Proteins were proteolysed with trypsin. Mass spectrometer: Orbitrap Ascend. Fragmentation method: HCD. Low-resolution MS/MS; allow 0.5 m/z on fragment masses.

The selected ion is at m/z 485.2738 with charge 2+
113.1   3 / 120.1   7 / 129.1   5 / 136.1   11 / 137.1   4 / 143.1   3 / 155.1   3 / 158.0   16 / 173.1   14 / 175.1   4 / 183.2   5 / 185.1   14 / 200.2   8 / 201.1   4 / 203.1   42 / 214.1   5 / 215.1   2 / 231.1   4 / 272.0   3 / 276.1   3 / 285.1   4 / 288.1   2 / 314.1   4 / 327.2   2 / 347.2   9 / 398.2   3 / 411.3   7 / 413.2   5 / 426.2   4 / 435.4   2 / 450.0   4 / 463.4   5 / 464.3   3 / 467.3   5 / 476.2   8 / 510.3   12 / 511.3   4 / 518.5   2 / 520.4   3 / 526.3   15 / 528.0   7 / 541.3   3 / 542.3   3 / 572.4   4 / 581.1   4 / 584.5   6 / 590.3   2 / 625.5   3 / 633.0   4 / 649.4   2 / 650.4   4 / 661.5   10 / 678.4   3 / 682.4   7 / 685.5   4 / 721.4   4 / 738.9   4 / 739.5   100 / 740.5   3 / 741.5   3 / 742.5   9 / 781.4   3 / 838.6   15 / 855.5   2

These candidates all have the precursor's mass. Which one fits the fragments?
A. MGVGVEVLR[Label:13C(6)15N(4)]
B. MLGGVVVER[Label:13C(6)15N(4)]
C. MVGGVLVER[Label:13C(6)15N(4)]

Option C, MVGGVLVER[Label:13C(6)15N(4)].

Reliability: very strong, 99%
Ions assigned: 739.5 = y7, 203.1 = a2, 526.3 = y4, 838.6 = y8, 185.1 = y1, 682.4 = y6, 413.2 = y3, 231.1 = b2, 721.4 = y7-H2O, 426.2 = b5-H2O, 314.1 = y2, 740.5 = y7 M+1, 327.2 = b4-H2O, 288.1 = b3